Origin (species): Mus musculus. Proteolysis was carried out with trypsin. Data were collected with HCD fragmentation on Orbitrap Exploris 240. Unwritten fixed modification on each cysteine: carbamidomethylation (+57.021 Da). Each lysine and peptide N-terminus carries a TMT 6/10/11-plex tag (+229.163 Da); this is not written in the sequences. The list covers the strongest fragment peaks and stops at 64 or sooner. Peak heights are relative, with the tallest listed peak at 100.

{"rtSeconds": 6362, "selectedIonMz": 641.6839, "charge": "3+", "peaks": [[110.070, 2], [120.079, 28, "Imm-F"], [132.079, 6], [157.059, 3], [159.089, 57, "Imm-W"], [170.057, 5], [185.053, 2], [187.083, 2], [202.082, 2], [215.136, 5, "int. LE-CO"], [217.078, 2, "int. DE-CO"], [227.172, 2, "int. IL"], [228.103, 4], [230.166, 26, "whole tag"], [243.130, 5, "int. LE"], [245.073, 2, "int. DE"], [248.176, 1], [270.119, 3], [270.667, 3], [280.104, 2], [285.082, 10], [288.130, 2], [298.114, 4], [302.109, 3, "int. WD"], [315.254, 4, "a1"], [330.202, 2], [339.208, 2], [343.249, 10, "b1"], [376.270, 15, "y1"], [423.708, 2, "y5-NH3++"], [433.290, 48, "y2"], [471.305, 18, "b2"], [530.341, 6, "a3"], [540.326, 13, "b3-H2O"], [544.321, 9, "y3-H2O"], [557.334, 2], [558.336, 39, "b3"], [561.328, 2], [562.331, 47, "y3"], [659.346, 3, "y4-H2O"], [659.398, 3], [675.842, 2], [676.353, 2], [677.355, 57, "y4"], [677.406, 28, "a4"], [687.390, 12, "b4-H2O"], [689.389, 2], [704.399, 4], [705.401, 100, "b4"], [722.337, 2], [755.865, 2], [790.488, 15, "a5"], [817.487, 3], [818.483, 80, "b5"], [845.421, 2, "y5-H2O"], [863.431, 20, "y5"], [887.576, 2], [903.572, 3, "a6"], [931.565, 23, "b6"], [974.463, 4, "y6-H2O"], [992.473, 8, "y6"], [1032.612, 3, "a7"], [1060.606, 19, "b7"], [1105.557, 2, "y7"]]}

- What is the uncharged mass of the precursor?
  Taking the proton mass 1.00728 off the m/z and then multiplying by 3 gives 1922.030 Da.

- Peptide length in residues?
  12 residues long.

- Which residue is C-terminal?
  That is lysine (K).

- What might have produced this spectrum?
  IQSFILEWDEGK 0.99

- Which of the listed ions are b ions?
  b1, b2, b3, b4, b5, b6 and b7.